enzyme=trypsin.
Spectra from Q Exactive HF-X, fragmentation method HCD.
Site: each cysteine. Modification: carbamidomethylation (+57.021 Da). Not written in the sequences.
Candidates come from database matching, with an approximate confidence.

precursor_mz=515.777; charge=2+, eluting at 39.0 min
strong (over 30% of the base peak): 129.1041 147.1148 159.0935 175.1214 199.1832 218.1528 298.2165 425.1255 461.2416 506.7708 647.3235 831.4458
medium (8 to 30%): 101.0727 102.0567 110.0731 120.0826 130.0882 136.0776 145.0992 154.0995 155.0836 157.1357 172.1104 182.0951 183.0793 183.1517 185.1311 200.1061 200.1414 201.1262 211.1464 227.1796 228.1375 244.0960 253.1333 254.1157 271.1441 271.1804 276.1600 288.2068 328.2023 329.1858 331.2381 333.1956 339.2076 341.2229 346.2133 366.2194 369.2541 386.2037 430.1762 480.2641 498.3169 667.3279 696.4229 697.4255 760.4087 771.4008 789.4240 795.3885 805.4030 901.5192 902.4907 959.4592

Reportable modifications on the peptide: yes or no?
None.

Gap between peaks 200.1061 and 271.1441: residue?
The spacing comes out at 71.0380. That corresponds to alanine (A), residue mass 71.0371.

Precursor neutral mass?
By the relation M = (m/z − 1.00728) × 2, M is 1029.539 Da.

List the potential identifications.
1. QAALWDQAK: secure

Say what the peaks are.
647.3235 y5+ | 506.7708 p-H2O++ | 129.1041 y1-H2O+ | 218.1528 y2+ | 461.2416 y4+ | 147.1148 y1+ | 831.4458 y7+ | 159.0935 immonium W | 172.1104 a2+ | 130.0882 y1-NH3+ | 760.4087 y6+ | 182.0951 b2-H2O+ | 185.1311 internal AL | 101.0727 a1+ | 200.1061 b2+ | 329.1858 y3-NH3+ | 346.2133 y3+ | 157.1357 internal AL-CO | 667.3279 b6-H2O+ | 200.1414 y2-H2O+ | 253.1333 b3-H2O+ | 271.1441 b3+ | 366.2194 b4-H2O+ | 902.4907 y8+ | 328.2023 y3-H2O+ | 795.3885 b7-H2O+ | 183.0793 b2-NH3+ | 201.1262 y2-NH3+ | 244.0960 internal DQ | 254.1157 b3-NH3+ | 430.1762 internal WDQ

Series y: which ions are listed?
y1, y2, y3, y4, y5, y6, y7 and y8.